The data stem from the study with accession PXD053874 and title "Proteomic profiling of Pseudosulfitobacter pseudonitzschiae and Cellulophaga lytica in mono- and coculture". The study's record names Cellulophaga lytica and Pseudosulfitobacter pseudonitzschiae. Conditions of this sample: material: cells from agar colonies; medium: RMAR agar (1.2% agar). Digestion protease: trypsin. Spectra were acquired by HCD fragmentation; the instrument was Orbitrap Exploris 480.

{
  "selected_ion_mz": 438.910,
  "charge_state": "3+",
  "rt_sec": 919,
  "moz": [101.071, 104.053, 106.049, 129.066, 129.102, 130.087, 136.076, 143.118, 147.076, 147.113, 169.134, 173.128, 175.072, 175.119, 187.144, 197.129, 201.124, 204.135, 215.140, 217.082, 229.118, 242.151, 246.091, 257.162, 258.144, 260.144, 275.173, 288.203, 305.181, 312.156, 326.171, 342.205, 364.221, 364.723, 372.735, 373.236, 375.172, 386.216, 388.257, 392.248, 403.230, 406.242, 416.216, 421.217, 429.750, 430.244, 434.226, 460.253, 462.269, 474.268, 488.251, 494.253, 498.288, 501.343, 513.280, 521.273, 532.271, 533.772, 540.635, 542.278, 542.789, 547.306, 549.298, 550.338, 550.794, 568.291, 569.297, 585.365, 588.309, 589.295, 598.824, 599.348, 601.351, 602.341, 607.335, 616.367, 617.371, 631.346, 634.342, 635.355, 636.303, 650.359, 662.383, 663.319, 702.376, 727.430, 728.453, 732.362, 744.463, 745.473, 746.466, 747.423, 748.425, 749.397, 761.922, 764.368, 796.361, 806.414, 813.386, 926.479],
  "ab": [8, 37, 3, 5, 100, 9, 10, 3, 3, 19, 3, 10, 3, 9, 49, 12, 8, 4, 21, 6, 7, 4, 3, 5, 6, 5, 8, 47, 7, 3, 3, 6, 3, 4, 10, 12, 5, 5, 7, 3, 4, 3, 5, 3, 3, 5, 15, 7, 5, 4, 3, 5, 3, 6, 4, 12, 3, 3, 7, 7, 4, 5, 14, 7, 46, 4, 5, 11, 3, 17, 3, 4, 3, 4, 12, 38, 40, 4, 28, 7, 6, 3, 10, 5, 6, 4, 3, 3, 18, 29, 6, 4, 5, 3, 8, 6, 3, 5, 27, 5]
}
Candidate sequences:
1. TLLRQDNADIR (0.99)
PTMs: none | Chemical formula: C54H95N19O19 | Calculated monoisotopic mass: 1313.7052 Da | Intensity explained: 26% | Cleavages seen: 8 of 10 | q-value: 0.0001 | Protein match: tRNA uridine 5-carboxymethylaminomethyl modification enzyme MnmG (mnmG, F0RHB4) | Protein positions: 435-445 | Observed mass: 1313.708 Da
Annotation: 101.071 imm. Q, 175.119 y1, 187.144 a2, 197.129 b2-H2O, 215.140 b2, 288.203 y2, 403.230 y3, 474.268 y4, 494.253 y8++, 513.280 internal LRQD, 542.278 y9-NH3++, 550.794 y9++, 588.309 y5, 598.824 y10-NH3++, 607.335 y10++, 813.386 y7-H2O
Probable second peptide in the scan: MKDLLQK, charge 2, m/z 438.26; its peaks: 147.113 y1, 260.144 b2, 275.173 y2, 375.172 b3, 388.257 y3, 488.251 b4, 501.343 y4, 616.367 y5, 744.463 y6